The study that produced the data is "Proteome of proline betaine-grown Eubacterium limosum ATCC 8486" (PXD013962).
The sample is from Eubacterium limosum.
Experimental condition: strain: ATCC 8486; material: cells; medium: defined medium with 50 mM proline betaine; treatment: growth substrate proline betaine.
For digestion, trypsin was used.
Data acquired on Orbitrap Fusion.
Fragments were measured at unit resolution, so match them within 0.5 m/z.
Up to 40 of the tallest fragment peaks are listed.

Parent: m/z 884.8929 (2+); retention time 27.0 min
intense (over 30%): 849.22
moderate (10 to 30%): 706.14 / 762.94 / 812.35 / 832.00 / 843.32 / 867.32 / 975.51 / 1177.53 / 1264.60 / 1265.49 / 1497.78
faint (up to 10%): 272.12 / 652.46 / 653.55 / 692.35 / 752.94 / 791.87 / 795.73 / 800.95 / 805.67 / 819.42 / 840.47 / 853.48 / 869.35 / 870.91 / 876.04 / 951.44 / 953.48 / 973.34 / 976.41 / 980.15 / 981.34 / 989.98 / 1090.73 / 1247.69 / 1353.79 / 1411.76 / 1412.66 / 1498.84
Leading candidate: MILFSSDYC[Carbamidomethyl]EGGHPR
Probability: 99%
Runners-up: none in contention
Precursor error: +0.2 ppm | Intensity explained: 35% | Cleavages seen: 9 of 14 | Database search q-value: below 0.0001 | Protein: Threonine aldolase (B2M23_17575, A0AAC9QX21) | Precursor neutral mass: 1767.771 Da
Ion assignments: 1264.60: y11, 762.94: y13^2+, 1177.53: y10, 1497.78: b13, 975.51: y8, 812.35: y7, 1265.49: y11 13C, 876.04: precursor-H2O^2+, 1498.84: b13 13C, 652.46: y6, 1412.66: y12 13C, 1247.69: y11-NH3, 976.41: y8 13C, 819.42: y14^2+, 272.12: y2, 1411.76: y12